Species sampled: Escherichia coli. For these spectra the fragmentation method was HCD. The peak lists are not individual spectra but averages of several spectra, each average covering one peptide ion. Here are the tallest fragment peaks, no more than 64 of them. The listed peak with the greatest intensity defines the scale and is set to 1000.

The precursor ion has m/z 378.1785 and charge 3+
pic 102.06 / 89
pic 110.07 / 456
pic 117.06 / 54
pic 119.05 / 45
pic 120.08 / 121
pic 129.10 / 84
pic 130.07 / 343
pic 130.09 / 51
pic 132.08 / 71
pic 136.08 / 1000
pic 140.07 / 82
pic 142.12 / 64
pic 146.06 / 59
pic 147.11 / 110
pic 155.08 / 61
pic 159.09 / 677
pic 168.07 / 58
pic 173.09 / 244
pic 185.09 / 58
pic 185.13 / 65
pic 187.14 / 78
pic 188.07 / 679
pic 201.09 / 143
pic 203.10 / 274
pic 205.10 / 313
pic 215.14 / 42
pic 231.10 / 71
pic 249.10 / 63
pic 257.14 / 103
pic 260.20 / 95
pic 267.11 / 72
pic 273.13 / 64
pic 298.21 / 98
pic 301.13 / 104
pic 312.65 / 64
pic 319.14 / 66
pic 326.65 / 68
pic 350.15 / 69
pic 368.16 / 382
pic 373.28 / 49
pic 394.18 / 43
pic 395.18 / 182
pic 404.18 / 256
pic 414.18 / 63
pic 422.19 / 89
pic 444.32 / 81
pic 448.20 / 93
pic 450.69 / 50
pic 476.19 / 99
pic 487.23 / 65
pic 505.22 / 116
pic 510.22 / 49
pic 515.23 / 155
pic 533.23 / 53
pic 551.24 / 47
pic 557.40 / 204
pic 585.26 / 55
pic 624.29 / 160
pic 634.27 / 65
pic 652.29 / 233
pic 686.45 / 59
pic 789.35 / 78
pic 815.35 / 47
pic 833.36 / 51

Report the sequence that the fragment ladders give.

The 3+ precursor at m/z 378.1785 corresponds to a neutral mass of 1131.514 Da.

y series from the C-terminal end, starting value H2O + H+ (19.018):
y1 205.10: +186.08 = W
y2 368.16: +163.06 = Y
y3 505.22: +137.06 = H
y4 652.29: +147.07 = F
y5 789.35: +137.06 = H
Last y -> MH+ (whole peptide): 343.17 = an unassigned stretch

Together the steps give (343.17 Da)HFHYW, with each open stretch written as its mass.

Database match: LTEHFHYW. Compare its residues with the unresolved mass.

343.17 = LTE (calculated 343.174)
Calculated mass 1131.514 Da; observed 1131.514 Da.

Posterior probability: 0.99
Annotation: 205.10 y1, 368.16 y2, 505.22 y3, 652.29 y4, 326.65 y4++, 789.35 y5, 395.18 y5++, 510.22 y7++, 215.14 b2, 350.15 y2-H2O, 634.27 y4-H2O, 450.69 y6-H2O++, 187.14 a2, 203.10 int TE-CO, 231.10 int TE, 249.10 int EH-H2O, 267.11 int EH, 273.13 int HY-CO, 301.13 int HY, 414.18 int EHF, 422.19 int HFH, 448.20 int FHY, 515.23 int TEHF, 551.24 int EHFH, 585.26 int HFHY, 102.06 Imm-E, 110.07 Imm-H, 120.08 Imm-F, 136.08 Imm-Y, 159.09 Imm-W